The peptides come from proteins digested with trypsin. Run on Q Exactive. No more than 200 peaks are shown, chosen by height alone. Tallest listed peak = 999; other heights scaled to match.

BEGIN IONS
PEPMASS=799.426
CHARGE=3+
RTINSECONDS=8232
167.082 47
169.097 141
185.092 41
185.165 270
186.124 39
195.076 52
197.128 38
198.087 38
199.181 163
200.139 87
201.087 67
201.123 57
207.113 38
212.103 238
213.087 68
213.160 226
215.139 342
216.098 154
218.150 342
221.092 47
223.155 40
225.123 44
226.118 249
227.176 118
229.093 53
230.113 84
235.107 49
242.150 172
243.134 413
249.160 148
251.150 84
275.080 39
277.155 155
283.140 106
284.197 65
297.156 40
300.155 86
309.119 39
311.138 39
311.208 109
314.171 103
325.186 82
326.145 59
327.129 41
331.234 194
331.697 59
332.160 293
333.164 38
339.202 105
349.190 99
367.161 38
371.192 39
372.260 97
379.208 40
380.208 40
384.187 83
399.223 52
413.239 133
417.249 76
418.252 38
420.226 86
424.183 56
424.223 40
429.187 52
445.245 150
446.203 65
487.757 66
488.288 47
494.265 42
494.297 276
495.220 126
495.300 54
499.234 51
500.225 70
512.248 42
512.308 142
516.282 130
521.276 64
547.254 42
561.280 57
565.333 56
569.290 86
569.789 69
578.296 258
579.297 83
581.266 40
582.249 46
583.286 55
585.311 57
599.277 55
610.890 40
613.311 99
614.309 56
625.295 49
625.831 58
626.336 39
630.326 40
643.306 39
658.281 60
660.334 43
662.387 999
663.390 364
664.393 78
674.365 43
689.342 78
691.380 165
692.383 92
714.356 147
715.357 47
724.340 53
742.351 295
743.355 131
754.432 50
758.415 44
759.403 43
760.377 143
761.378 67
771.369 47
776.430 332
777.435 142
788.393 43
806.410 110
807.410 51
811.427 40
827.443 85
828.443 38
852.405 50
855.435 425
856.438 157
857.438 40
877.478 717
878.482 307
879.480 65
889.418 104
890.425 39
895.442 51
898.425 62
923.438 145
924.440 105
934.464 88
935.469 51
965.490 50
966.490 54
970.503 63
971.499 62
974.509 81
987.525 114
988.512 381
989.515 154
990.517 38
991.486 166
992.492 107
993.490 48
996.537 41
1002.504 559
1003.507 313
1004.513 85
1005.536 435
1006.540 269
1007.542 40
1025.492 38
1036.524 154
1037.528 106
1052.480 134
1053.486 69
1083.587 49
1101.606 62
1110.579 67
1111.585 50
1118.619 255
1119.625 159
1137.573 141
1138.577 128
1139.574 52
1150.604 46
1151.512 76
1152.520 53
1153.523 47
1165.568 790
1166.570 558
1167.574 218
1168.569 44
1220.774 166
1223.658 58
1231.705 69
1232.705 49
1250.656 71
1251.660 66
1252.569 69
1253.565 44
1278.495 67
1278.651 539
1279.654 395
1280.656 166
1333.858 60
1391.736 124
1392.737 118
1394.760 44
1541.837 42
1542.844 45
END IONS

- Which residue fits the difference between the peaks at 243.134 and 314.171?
  A difference of 71.037 is observed; it matches alanine (A), residue mass 71.037.

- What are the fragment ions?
  218.150  y2
331.234  y3
494.297  y4
565.333  y5
662.387  y6
331.697  y6^2
776.430  y7
877.478  y8
1005.536  y9
1118.619  y10
1231.705  y11
1394.760  y12
1541.837  y13
243.134  b2
314.171  b3
742.351  b6
855.435  b7
1002.504  b8
1165.568  b9
583.286  b9^2
1278.651  b10
1391.736  b11
200.139  y2-H2O
201.123  y2-NH3
759.403  y7-NH3
380.208  y7-NH3^2
987.525  y9-H2O
988.512  y9-NH3
494.265  y9-H2O^2
225.123  b2-H2O
724.340  b6-H2O
215.139  a2
714.356  a6
827.443  a7
974.509  a8
1137.573  a9
1250.656  a10
169.097  internal-PA
198.087  internal-TN-H2O
199.181  internal-LL-CO
201.087  internal-EA
207.113  internal-AY-CO
212.103  internal-NP
216.098  internal-TN
223.155  internal-HL-CO
227.176  internal-LL
230.113  internal-QT
235.107  internal-AY
242.150  internal-LQ
249.160  internal-YL-CO
251.150  internal-HL
277.155  internal-YL
283.140  internal-NPA
311.138  internal-FY
332.160  internal-PAY
379.208  internal-QHL
384.187  internal-TNPA
424.223  internal-LFY
429.187  internal-YQH
445.245  internal-PAYL
446.203  internal-NPAY
500.225  internal-AYQH
516.282  internal-PAYLA
561.280  internal-HLFY
333.164  internal-PAY+i
495.300  y4+i
663.390  y6+i
664.393  y6+2i
715.357  a6+i
743.355  b6+i
777.435  y7+i
828.443  a7+i
856.438  b7+i
857.438  b7+2i
878.482  y8+i
879.480  y8+2i
989.515  y9-NH3+i
990.517  y9-NH3+2i
1003.507  b8+i
1004.513  b8+2i
1006.540  y9+i
1007.542  y9+2i
1119.625  y10+i
1138.577  a9+i
1139.574  a9+2i
1166.570  b9+i
1167.574  b9+2i
1168.569  b9+3i
1232.705  y11+i
1251.660  a10+i
1279.654  b10+i
1280.656  b10+2i
1392.737  b11+i
1542.844  y13+i

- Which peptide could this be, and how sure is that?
  * LEAYQHLFYLLQTNPAYLAK (0.99)
Probably mixed in: IVAEVLEQNNLPGAIC[Carbamidomethyl]SMTC[Carbamidomethyl]GGADIGTAMAK/4 at m/z 798.64, with b2 213.160, b3 284.197, y3 349.190, b4 413.239, y4 420.226, b5 512.308, y5 521.276, y6 578.296, y7 691.380, b7 754.432, y8 806.410, y10 934.464, y11 991.486, b9 996.537, b10 1110.579, y12 1151.512, b11 1223.658, y13 1252.569